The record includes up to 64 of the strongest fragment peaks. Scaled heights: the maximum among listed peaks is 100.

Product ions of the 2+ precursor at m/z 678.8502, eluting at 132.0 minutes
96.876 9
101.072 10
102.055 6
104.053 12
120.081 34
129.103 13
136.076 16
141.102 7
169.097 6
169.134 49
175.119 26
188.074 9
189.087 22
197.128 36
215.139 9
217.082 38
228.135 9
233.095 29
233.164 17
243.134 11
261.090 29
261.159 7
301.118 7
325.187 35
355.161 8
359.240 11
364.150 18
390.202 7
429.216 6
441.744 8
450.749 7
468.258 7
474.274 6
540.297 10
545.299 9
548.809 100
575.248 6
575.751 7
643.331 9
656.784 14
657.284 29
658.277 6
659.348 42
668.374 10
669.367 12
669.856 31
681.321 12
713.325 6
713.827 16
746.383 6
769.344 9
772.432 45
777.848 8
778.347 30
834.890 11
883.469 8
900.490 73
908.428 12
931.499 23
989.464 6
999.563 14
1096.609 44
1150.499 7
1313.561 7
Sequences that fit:
* MEPVQINADAIR | confident, 99%
Elemental formula: C57H97N17O19S; Monoisotopic mass: 1355.6867 Da; Precursor mass error: -0.7 ppm; Matched intensity: 53%; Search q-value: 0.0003; Precursor neutral mass: 1355.686 Da; Stretches of unproven order: M1-E2, A8-D9, A10-I11
Ion assignments:
96.876 9 ?
101.072 10 imm Q
102.055 6 imm E
104.053 12 imm M
120.081 34 ?
129.103 13 ?
136.076 16 ?
141.102 7 ?
169.097 6 ?
169.134 49 internal-PV-CO
175.119 26 y1
188.074 9 ?
189.087 22 ?
197.128 36 internal-PV
215.139 9 ?
217.082 38 ?
228.135 9 internal-VQ
233.095 29 a2
233.164 17 ?
243.134 11 ?
261.090 29 b2
261.159 7 ?
301.118 7 ?
325.187 35 internal-PVQ
355.161 8 ?
359.240 11 y3
364.150 18 ?
390.202 7 ?
429.216 6 ?
441.744 8 y8-H2O(2+)
450.749 7 y8(2+)
468.258 7 ?
474.274 6 ?
540.297 10 y10-NH3(2+)
545.299 9 y5
548.809 100 y10(2+)
575.248 6 ?
575.751 7 ?
643.331 9 ?
656.784 14 ?
657.284 29 ?
658.277 6 ?
659.348 42 y6
668.374 10 ?
669.367 12 ?
669.856 31 ?
681.321 12 ?
713.325 6 ?
713.827 16 ?
746.383 6 ?
769.344 9 ?
772.432 45 y7
777.848 8 ?
778.347 30 ?
834.890 11 ?
883.469 8 y8-NH3
900.490 73 y8
908.428 12 ?
931.499 23 ?
989.464 6 ?
999.563 14 y9
1096.609 44 y10
1150.499 7 ?
1313.561 7 ?

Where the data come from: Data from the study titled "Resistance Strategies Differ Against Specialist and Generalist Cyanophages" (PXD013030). Experimental condition: organism: Synechococcus; treatment: cyanophage infection. The proteins had been digested by trypsin. Acquired on Q Exactive with HCD.